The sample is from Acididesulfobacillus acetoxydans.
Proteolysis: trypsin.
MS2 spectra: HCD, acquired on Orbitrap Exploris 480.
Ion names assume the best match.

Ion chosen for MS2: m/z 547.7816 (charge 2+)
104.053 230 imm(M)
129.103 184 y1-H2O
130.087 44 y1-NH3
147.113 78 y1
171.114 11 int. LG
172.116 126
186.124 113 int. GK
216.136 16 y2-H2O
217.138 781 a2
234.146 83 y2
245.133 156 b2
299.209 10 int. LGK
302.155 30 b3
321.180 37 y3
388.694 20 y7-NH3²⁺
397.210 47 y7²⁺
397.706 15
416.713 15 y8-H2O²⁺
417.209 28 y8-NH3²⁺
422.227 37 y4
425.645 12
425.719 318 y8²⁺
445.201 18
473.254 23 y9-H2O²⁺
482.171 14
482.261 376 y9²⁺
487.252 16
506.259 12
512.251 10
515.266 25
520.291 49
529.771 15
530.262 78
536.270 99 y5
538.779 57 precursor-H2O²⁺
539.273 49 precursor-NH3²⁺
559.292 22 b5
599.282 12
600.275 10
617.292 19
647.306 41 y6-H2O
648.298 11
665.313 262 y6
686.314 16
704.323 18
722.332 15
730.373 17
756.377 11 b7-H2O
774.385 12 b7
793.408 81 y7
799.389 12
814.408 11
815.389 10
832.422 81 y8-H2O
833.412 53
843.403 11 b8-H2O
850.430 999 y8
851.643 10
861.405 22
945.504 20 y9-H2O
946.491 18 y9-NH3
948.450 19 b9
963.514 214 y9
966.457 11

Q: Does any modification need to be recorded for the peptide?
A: Nope.

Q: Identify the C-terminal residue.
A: K = lysine.

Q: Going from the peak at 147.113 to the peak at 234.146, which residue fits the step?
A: Difference 87.033, in line with serine (S) (residue mass 87.032).

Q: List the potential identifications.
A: MLGKENTSSK (confidence 99%)

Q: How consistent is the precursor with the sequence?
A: That is an error of +4.5 ppm, since the calculated m/z is 547.7792.